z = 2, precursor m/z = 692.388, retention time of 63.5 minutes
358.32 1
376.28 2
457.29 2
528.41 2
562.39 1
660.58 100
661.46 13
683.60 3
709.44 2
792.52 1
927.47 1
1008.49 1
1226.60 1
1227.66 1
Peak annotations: {"376.28": "y1", "457.29": "b3", "528.41": "b4", "562.39": "y3", "683.60": "parent-H2O 2+", "709.44": "y4"}
Shortlist:
1. [TMT6plex]-GAVAM[Oxidation]FGEK[TMT6plex] (90%)
PTMs: a TMT 6/10/11-plex tag on the N-terminus, oxidation on M5 and a TMT 6/10/11-plex tag on K9
Elemental formula: C56[13C]8H104N12[15N]2O17S
Calculated mass: 1382.7634 Da
Share of listed intensity explained: 9%
Bonds covered: 5 of 8
Observed mass: 1382.761 Da
Order not fixed by the main ion series: G1-V3, G7-E8

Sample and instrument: This one is from Synechococcus elongatus PCC 7942 = FACHB-805. Conditions of this sample: strain: PCC 7942; time: dusk; extract: insoluble pellet fraction. Digestion of the proteins employed trypsin. Fragmentation by CID; spectra measured on Orbitrap Fusion Lumos. Fragment tolerance: 0.5 m/z.